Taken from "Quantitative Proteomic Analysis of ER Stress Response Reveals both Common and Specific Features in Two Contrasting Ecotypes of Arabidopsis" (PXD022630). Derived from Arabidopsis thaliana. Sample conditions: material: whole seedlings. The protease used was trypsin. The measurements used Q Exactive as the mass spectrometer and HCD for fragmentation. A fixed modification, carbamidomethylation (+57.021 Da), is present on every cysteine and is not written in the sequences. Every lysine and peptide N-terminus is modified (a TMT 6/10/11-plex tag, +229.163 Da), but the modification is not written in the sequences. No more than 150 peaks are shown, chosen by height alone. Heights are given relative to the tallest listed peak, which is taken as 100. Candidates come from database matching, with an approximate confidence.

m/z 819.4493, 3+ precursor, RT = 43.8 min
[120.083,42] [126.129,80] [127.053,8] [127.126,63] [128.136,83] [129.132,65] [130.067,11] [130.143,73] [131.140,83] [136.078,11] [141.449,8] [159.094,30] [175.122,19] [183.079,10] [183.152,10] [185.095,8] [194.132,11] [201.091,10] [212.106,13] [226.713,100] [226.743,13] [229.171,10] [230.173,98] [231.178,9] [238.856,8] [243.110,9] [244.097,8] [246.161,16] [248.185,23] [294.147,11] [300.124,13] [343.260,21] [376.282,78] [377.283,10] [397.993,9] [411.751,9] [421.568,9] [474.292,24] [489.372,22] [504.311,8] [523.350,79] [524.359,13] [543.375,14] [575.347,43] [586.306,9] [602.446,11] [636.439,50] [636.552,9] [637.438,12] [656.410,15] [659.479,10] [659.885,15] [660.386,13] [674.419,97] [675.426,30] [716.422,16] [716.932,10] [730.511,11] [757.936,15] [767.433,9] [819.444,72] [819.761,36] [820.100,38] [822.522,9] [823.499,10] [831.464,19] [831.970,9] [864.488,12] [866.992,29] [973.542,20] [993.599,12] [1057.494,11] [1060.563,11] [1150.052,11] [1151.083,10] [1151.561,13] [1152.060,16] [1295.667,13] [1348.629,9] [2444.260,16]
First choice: LMTVPSDSTSGSAGNWLFK, 99%
Modifications: only the fixed ones
Molecular formula: C104[13C]8H176N24[15N]2O33S
Error: +17.8 ppm
Matched intensity: 64%
Cleavages seen: 12 of 18
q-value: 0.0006
Precursor neutral mass: 2455.326 Da
Ions assigned:
| m/z | ion |
|---|---|
| 120.083 | immonium F |
| 126.129 | reporter |
| 127.126 | reporter |
| 128.136 | reporter |
| 129.132 | reporter |
| 130.143 | reporter |
| 131.140 | reporter |
| 159.094 | immonium W |
| 185.095 | internal PS |
| 230.173 | intact tag |
| 231.178 | intact tag iso1 |
| 243.110 | internal AGN |
| 300.124 | internal PSD |
| 343.260 | b1 |
| 376.282 | y1 |
| 377.283 | y1 iso1 |
| 411.751 | y4^2+ |
| 474.292 | b2 |
| 523.350 | y2 |
| 524.359 | y2 iso1 |
| 575.347 | b3 |
| 636.439 | y3 |
| 637.438 | y3 iso1 |
| 656.410 | b4-H2O |
| 674.419 | b4 |
| 675.426 | b4 iso1 |
| 819.444 | prec^3+ |
| 822.522 | y4 |
| 973.542 | b7 |
| 993.599 | y6 |
| 1060.563 | b8 |
| 1295.667 | y10 |